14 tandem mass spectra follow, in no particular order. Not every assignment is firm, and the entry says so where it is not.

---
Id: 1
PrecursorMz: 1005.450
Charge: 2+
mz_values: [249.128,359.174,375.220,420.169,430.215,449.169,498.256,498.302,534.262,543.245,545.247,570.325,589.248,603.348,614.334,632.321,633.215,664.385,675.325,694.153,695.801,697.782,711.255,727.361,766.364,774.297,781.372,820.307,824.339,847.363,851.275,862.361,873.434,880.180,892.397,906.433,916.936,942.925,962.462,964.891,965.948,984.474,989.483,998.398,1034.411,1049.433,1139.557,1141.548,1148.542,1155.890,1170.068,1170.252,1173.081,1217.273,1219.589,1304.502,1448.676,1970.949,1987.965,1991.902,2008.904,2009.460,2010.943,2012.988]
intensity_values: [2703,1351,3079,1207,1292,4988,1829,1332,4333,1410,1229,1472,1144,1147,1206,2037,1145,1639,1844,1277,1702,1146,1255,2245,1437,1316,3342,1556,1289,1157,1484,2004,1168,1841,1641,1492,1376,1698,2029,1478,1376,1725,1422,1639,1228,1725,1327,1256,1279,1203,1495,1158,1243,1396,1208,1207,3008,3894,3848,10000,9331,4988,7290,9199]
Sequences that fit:
#1 M(+15.99)VSDIN(+0.98)NAWGC(+57.02)LEQVEK, probability 35%
#2 M(+15.99)VSDINN(+0.98)AWGC(+57.02)LEQVEK, probability 35%
#3 another sequence or form, probability 30%
Same sequence; the site is what is uncertain.
Observed mass: 2008.885 Da
Peak labels for the first candidate:
375.220: y3+
449.169: b4+
498.256: b5-CH4SO+
632.321: y5+
774.297: b7-NH3+
781.372: y13++
862.361: b8+
962.462: y8+
1148.542: y9+
1219.589: y10+

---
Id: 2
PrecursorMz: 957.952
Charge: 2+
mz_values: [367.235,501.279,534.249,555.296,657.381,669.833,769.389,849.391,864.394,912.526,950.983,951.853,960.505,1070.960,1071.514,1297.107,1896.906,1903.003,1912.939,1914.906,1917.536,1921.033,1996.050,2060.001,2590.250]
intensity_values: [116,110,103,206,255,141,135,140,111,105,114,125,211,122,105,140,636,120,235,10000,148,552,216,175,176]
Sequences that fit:
#1 (+26.02)-VLQGMVDDGSDDRPAGTR, probability 40%
#2 another sequence or form, probability 60%
Observed mass: 1913.889 Da
Peak labels:
367.235: b3+
501.279: y5+
555.296: b5+
657.381: y6+
769.389: b7+
1914.906: prec+

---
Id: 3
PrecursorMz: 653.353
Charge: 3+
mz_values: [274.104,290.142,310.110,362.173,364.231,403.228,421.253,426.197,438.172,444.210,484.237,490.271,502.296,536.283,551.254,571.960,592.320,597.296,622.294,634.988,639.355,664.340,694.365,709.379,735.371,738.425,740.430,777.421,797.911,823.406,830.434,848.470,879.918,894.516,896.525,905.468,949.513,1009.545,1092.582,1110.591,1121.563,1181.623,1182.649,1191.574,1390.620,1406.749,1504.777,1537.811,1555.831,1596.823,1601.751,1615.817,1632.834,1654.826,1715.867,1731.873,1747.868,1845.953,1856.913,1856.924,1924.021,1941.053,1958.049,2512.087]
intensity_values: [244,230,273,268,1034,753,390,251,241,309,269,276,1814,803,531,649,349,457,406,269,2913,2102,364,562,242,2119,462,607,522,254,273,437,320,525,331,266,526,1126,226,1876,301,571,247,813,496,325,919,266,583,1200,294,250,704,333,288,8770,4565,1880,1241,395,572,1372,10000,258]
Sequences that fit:
#1 IIHGN(+0.98)QIATN(+0.98)GVVHVIDR, probability 95%
Mods: deamidation on N5 and deamidation on N10 | Elemental formula: C85H140N26O27 | Calculated monoisotopic mass: 1957.0381 Da | Observed mass: 1957.037 Da | Order not fixed by the main ion series: D17-R18
Peak labels:
274.104: internal TN(+0.98)G
290.142: y2+
364.231: b3+
403.228: y3+
421.253: b4+
438.172: internal HGN(+0.98)Q
502.296: y4+
536.283: b5+
639.355: y5+
664.340: b6+
738.425: y6+
777.421: b7+
797.911: y15++
848.470: b8+
894.516: y8+
949.513: b9+
1009.545: y9+
1092.582: y10-H2O+
1110.591: y10+
1121.563: b11+
1181.623: y11+
1537.811: y14+
1555.831: b15+
1731.873: y16+
1958.049: prec+

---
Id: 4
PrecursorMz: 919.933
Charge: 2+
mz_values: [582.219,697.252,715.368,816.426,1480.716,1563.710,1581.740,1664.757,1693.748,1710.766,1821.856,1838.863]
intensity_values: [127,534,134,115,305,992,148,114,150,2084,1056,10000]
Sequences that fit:
#1 MLDAEDIVNTARPDEK + a sodium ion in place of a proton (+21.982 Da) (site open), probability 40%
#2 another sequence or form, probability 60%
Observed mass: 1837.851 Da
Peak labels:
582.219: b5+
697.252: b6+
715.368: y6+
816.426: y7+
1563.710: b14+
1838.863: prec+

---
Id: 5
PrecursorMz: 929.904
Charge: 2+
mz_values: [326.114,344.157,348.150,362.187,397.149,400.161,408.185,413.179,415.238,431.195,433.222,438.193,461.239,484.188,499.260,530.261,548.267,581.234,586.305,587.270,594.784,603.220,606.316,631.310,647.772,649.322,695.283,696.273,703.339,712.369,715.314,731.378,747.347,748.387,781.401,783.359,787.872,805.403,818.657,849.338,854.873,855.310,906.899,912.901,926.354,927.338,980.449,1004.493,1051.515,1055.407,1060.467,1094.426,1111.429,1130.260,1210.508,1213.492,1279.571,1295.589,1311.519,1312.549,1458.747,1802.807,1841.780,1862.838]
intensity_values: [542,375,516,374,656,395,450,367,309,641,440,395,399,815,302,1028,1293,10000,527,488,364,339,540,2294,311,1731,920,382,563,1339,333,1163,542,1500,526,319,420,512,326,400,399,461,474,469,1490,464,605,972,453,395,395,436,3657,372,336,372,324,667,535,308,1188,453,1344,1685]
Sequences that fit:
#1 SPYTVTVGQAC(+57.02)NPSAC(+47.98)R, probability 85%
#2 another sequence or form, probability 15%
Mods: carbamidomethylation on C11 and trioxidation on C16 | Elemental formula: C74H119N23O29S2 | Calculated monoisotopic mass: 1857.7985 Da | Observed mass: 1857.793 Da | Order not fixed by the main ion series: S1-Y3, T4-V5, C16-R17
Peak labels:
326.114: y2+
348.150: b3+
397.149: y3+
431.195: b4-H2O+
461.239: internal PYTV
484.188: y4+
530.261: b5-H2O+
548.267: b5+
581.234: y5+
631.310: b6-H2O+
647.772: y12-NH3++
649.322: b6+
695.283: y6+
748.387: b7+
805.403: b8+
855.310: y7+
926.354: y8+
1004.493: b10+
1111.429: y10+
1210.508: y11+
1311.519: y12+

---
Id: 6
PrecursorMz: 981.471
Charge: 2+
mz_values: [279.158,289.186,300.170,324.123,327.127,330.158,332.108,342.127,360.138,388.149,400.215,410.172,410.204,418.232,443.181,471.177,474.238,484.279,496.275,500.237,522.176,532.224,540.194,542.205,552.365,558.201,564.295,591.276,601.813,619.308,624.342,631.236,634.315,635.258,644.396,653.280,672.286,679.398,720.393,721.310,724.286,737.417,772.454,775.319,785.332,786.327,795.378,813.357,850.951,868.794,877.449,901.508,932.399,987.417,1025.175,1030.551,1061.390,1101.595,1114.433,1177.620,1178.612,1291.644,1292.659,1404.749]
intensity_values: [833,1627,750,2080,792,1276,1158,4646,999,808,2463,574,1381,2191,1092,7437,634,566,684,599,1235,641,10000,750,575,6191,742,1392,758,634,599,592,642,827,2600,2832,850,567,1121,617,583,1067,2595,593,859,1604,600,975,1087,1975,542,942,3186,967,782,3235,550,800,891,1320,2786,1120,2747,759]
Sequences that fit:
#1 (+26.02)-EADESLNFEEQILEAAK, probability 90%
Mods: an acetaldehyde adduct on the N-terminus | Calculated monoisotopic mass: 1960.9266 Da | Observed mass: 1960.927 Da | Order not fixed by the main ion series: E1-D3, A15-K17
Peak labels:
289.186: y3+
324.123: b3-H2O+
332.108: internal DES
342.127: b3+
400.215: y4-H2O+
418.232: y4+
471.177: b4+
484.279: internal EQIL
500.237: internal EEQI
540.194: b5-H2O+
558.201: b5+
644.396: y6+
653.280: b6-H2O+
772.454: y7+
785.332: b7+
901.508: y8+
932.399: b8+
1030.551: y9+
1177.620: y10+
1291.644: y11+
1404.749: y12+

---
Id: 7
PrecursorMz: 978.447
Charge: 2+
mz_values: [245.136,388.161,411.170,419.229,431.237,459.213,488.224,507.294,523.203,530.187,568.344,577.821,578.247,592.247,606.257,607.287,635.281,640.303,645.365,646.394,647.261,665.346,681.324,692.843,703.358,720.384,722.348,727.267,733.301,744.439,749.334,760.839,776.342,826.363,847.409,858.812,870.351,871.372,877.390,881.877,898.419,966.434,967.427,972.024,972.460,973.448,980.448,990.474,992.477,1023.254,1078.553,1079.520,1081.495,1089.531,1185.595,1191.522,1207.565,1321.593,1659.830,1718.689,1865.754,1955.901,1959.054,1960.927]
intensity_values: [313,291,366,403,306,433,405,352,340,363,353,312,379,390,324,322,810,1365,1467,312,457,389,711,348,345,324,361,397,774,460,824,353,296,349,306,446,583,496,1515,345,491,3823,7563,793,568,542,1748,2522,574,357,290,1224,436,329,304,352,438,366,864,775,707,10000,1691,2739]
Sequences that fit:
#1 FN(+0.98)QMLNQIPNDYQSSR, probability 70%
#2 another sequence or form, probability 30%
Observed mass: 1954.879 Da
Peak labels:
635.281: b5+
640.303: y5+
749.334: b6+
847.409: y14++
877.390: b7+
966.434: y8+
972.460: b8-H2O+
973.448: b8-NH3+
990.474: b8+
1079.520: y9+
1207.565: y10+
1321.593: y11+
1955.901: prec+

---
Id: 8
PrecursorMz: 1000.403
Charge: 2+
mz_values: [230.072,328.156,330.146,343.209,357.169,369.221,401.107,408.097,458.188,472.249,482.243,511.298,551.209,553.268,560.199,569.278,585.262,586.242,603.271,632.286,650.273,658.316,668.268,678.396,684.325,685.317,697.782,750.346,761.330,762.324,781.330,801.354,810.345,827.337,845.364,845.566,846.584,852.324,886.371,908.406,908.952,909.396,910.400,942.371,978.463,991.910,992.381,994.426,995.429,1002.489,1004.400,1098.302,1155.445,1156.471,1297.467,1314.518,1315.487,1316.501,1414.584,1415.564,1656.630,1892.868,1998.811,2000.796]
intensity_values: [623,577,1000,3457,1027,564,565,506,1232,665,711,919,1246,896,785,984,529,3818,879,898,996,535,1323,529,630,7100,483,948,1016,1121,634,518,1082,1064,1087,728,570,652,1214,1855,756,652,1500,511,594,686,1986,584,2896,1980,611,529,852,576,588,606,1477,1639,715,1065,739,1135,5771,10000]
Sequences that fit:
#1 N(+0.98)NVEQVC(+57.02)C(+57.02)SFEC(+57.02)Q(+0.98)PAR, probability 80%
#2 NN(+0.98)VEQVC(+57.02)C(+57.02)SFEC(+57.02)Q(+0.98)PAR, probability 20%
Same sequence; the site is what is uncertain.
Observed mass: 1998.791 Da
Peak labels for the first candidate:
343.209: y3+
458.188: b4+
472.249: y4+
586.242: b5+
632.286: y5+
685.317: b6+
761.330: y6+
827.337: b7-H2O+
908.406: y7+
995.429: y8+
1155.445: y9+
1297.467: y10-H2O+
1315.487: y10+
1316.501: y10+ isotope

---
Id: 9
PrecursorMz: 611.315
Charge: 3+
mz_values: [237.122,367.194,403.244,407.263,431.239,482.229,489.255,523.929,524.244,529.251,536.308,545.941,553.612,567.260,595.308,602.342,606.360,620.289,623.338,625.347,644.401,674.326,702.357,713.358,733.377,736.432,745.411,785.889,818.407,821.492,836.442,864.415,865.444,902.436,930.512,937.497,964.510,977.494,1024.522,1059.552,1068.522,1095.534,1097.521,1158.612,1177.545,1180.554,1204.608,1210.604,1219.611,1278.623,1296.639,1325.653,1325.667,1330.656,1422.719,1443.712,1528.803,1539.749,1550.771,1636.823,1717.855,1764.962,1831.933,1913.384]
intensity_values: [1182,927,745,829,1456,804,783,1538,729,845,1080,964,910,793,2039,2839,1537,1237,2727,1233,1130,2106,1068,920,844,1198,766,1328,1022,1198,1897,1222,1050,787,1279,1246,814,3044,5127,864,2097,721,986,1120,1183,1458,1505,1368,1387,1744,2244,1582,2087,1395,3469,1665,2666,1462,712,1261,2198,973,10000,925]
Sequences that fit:
#1 (+26.02)-LGPHAGDVEGHLSFLEK, probability 85%
#2 another sequence or form, probability 15%
Mods: an acetaldehyde adduct on the N-terminus | Calculated monoisotopic mass: 1830.9264 Da | Observed mass: 1830.923 Da | Order not fixed by the main ion series: L1-G2, P3-H4, G6-D7, G10-H11, L15-K17
Peak labels:
403.244: a4+
431.239: b4+
536.308: y4+
545.941: y15+++
623.338: y5+
674.326: b7+
713.358: b14-H2O++
736.432: y6+
818.407: y15++
902.436: b9+
930.512: y8+
1059.552: y9+
1158.612: y10+
1278.623: b13-H2O+
1296.639: b13+
1330.656: y12+
1443.712: b14+
1831.933: prec+

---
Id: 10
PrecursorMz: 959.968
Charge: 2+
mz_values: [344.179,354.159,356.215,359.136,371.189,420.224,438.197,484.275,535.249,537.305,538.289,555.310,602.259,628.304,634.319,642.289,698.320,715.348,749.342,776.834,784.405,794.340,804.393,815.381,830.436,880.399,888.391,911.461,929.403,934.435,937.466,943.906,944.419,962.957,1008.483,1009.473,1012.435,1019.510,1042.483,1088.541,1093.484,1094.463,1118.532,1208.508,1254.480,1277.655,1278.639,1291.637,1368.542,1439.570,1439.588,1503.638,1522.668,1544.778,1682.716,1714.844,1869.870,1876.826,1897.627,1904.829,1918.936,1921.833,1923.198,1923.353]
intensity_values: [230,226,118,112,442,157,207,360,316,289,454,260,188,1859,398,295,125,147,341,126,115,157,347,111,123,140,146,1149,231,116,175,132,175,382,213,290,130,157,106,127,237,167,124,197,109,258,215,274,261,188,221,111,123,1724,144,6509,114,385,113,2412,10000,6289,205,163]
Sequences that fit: unknown
Observed mass: 1917.921 Da

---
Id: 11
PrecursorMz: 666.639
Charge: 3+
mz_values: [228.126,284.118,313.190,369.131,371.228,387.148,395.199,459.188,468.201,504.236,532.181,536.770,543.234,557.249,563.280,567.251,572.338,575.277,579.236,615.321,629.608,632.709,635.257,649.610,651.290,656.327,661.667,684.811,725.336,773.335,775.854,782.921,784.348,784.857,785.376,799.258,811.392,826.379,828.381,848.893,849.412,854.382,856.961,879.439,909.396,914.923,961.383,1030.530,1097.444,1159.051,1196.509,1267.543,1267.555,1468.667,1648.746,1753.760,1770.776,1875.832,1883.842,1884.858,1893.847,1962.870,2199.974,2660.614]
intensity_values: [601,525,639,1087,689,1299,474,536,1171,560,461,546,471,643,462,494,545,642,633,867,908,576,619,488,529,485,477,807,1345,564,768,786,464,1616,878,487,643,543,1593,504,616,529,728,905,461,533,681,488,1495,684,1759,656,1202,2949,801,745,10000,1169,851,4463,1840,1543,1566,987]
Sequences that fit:
#1 NLDSTTVAVHGEEIYC(+119.00)K, probability 90%
Mods: cysteinylation on C16 | Elemental formula: C83H132N22O31S2 | Calculated monoisotopic mass: 1996.8870 Da | Observed mass: 1996.895 Da | Order not fixed by the main ion series: T5-V7, H10-I14, C16-K17
Peak labels:
369.131: y2+
371.228: internal TVAV
532.181: y3+
725.336: b14-NH3++
775.854: y13-H2O++
784.857: y13++
785.376: b8-NH3+
828.381: y14++
1097.444: y8+
1196.509: y9+
1267.543: y10+
1753.760: y15-NH3+
1770.776: y15+
1883.842: y16+

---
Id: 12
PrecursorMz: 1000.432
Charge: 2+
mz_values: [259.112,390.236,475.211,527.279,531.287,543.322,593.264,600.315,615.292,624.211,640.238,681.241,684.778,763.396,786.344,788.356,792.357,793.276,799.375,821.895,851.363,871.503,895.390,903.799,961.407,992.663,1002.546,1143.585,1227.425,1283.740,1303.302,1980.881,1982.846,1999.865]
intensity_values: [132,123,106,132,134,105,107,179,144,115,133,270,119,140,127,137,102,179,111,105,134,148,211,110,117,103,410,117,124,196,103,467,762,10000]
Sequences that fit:
#1 NPC(+57.02)HN(+0.98)GGLC(+57.02)EEISQEVR, probability 55%
#2 N(+0.98)PC(+57.02)HNGGLC(+57.02)EEISQEVR, probability 10%
#3 another sequence or form, probability 35%
Same sequence; the site is what is uncertain.
Observed mass: 1998.849 Da
Peak labels for the first candidate:
531.287: y4+
600.315: y5-H2O+
624.211: b5+
681.241: b6+
851.363: b8+
1999.865: prec+

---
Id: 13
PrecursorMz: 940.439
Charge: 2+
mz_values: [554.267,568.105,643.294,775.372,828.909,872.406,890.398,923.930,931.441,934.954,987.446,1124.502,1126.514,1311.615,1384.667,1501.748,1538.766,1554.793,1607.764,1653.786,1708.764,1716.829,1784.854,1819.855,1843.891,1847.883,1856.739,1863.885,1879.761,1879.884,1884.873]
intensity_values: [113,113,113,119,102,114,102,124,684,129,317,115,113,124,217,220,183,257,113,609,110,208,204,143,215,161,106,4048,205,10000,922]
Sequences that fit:
#1 EPN(+0.98)STILHPN(+0.98)GGTEQGAR, probability 80%
#2 another sequence or form, probability 20%
Observed mass: 1878.863 Da
Peak labels:
643.294: b6+
775.372: y8+
890.398: y9+
931.441: prec-H2O++
987.446: y10+
1124.502: y11+
1538.766: y15+
1653.786: y16+
1879.884: prec+

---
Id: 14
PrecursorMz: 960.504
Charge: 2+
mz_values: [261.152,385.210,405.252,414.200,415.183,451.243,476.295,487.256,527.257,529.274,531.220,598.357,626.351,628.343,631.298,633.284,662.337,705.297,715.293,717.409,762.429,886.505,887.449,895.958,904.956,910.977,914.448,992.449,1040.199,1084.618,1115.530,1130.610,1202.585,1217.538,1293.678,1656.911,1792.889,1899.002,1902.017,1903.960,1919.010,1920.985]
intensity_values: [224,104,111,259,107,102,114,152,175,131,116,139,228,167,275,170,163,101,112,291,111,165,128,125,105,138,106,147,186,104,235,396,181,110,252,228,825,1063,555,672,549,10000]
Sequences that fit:
#1 VGLN(+0.98)ELYN(+0.98)GQILETIGGK, probability 70%
#2 VGLN(+0.98)ELYNGQ(+0.98)ILETIGGK, probability 5%
#3 another sequence or form, probability 25%
Same sequence; the site is what is uncertain.
Observed mass: 1918.993 Da
Peak labels for the first candidate:
261.152: y3+
385.210: b4+
717.409: y7+
910.977: y17++
1130.610: y11+
1293.678: y12+

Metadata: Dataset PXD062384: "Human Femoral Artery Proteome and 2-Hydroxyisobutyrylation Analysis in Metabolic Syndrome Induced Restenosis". Species: Homo sapiens. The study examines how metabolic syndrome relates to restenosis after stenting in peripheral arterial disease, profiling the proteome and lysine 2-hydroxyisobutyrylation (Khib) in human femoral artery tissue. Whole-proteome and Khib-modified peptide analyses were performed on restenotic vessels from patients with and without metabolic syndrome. Proteolytic enzyme: trypsin. The instrument was timsTOF Pro. These are deconvoluted peaks, so an ion of higher charge, the precursor included, can appear at its 1+ m/z.